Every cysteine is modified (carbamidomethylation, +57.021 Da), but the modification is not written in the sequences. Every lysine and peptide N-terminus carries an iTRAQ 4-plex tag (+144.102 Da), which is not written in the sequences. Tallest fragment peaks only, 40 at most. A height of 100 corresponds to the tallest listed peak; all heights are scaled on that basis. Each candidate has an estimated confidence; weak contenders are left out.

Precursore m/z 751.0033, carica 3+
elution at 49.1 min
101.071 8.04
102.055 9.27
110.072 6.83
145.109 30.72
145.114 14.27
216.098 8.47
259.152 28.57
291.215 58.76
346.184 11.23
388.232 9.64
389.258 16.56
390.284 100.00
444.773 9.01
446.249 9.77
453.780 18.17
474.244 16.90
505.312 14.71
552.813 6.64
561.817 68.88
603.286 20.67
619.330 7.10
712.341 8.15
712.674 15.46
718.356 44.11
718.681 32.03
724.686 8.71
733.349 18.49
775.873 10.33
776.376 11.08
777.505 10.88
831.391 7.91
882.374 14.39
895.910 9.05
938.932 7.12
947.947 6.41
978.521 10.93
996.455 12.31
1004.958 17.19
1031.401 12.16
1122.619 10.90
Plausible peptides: {"NSQEDS[Phospho]EDSEEKDVK": "very strong"}
Elemental formula: C79[13C]9H144N22[15N]3O41P; Calculated mass: 2249.9902 Da; From protein: Nuclear ubiquitous casein and cyclin-dependent kinase substrate 1 (Nucks1, Q80XU3)
Peak annotations:
101.071 → imm Q
102.055 → imm E
145.109 → intact tag
216.098 → int(SQ)
259.152 → b1
291.215 → y1
346.184 → b2
388.232 → int(KD)
389.258 → y4++
390.284 → y2
444.773 → y5-H2O++
446.249 → a3
453.780 → y5++
474.244 → b3
505.312 → y3
552.813 → y7-H2O++
561.817 → y7++
603.286 → b4
619.330 → y8++
775.873 → y11-H3PO4++
776.376 → y11-H3PO4++ 13C
777.505 → y4
882.374 → b13-H3PO4++
947.947 → y14-H3PO4++
1031.401 → b8-H3PO4
1122.619 → y7

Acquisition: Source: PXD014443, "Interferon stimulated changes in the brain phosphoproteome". Organism: Mus musculus. The study asks how type I interferon (IFN-α) changes protein phosphorylation in the brain. Primary mouse microglia and astrocytes were treated with IFN-α for 0, 5, 15 and 30 min, and cerebella of transgenic GIFN39 mice with brain-targeted IFN-α production were compared with wild-type mice. Conditions were multiplexed with isobaric labels, and peptides were split into phospho-enriched and non-phosphorylated populations with HILIC fractionation. Conditions of this sample: material: primary astrocytes; extract: singly phosphorylated peptides; fraction: 2. Proteolytic enzyme: trypsin. For these measurements the instrument was Q Exactive.